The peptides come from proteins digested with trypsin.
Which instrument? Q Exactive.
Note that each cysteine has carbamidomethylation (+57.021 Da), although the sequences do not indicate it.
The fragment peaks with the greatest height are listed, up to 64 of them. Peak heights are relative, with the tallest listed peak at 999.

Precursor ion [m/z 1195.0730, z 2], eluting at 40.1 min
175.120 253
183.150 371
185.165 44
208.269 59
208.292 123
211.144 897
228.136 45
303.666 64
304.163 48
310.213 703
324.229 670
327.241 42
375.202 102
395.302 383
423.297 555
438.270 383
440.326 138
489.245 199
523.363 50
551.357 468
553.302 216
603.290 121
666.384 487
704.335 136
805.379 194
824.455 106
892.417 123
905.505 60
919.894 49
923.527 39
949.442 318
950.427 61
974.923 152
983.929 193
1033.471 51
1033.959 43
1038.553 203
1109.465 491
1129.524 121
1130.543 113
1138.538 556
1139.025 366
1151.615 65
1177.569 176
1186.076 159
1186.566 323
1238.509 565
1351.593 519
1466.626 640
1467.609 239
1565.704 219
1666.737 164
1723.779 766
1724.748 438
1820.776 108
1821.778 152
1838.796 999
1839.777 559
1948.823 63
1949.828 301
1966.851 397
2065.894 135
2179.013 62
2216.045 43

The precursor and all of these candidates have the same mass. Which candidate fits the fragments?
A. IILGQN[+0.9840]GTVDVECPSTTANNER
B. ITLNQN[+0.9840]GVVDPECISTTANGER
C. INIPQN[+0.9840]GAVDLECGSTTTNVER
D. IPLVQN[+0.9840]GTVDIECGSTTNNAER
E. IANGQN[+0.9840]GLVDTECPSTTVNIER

(D)

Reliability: secure
Annotation:
175.120	y1
183.150	a2
211.144	b2
228.136	int(VQ)
304.163	y2
310.213	int(PLV)
324.229	b3
375.202	y3
395.302	a4
423.297	b4
438.270	int(PLVQ)
489.245	y4
523.363	a5
551.357	b5
553.302	int(PLVQN[+0.9840])
603.290	y5
666.384	b6
704.335	y6
805.379	y7
824.455	b8
892.417	y8
905.505	b9-H2O
919.894	y17^2
923.527	b9
949.442	y9
974.923	y18-H2O^2
983.929	y18^2
1033.471	y19^2
1038.553	b10
1109.465	y10
1129.524	y21-H2O^2
1138.538	y21^2
1151.615	b11
1186.076	precursor-H2O^2
1186.566	precursor-NH3^2
1238.509	y11
1351.593	y12
1466.626	y13
1565.704	y14
1666.737	y15
1723.779	y16
1820.776	y17-H2O
1821.778	y17-NH3
1838.796	y17
1948.823	y18-H2O
1949.828	y18-NH3
1966.851	y18
2065.894	y19
2179.013	y20